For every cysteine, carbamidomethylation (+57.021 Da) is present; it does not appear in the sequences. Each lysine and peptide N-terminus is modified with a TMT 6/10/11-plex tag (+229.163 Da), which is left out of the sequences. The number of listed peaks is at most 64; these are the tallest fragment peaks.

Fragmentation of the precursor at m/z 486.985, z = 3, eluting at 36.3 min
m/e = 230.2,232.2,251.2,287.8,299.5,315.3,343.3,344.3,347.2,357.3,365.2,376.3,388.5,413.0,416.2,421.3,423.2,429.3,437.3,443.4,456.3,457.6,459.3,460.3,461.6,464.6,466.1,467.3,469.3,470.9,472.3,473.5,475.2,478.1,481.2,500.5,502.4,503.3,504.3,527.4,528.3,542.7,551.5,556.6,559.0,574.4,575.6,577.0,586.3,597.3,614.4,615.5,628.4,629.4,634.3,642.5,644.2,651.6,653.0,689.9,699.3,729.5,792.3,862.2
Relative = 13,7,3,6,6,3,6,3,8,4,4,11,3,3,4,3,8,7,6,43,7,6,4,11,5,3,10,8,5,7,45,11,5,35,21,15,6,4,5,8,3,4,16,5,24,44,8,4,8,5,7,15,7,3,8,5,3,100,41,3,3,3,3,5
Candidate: ILATTRPTK
Conf.: very strong
Elemental formula: C60[13C]8H121N15[15N]2O17
Monoisotopic mass: 1457.9335 Da
Share of listed intensity explained: 28%
Cleavages seen: 7 of 8
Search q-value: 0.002
Protein match: Protein NDNF (NDNF, Q8TB73)
Residues: 433-441
Taxon: Homo sapiens
Measured neutral mass: 1457.933 Da
Order not fixed by the main ion series: P7-T8
Assignments:
574.4,y3
443.4,b6++
559.0,y8++
481.2,p-H2O+++
460.3,y2-NH3
376.3,y1
575.6,y3 isotope
527.4,b3
628.4,b4
456.3,b2
343.3,b1
629.4,b4 isotope
528.3,b3 isotope
729.5,b5

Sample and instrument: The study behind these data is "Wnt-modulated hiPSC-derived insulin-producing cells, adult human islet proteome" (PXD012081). Species: Homo sapiens. Recorded for this sample: run type: fraction series; material: hiPSC-derived pancreatic endocrine cells and adult pancreatic islets (mixed in TMT pool); extract: basic pH reversed-phase peptide fraction. Protease used: trypsin. Fragmentation was carried out by CID, with Orbitrap Fusion as the instrument. Fragment m/z values are accurate only to about 0.5.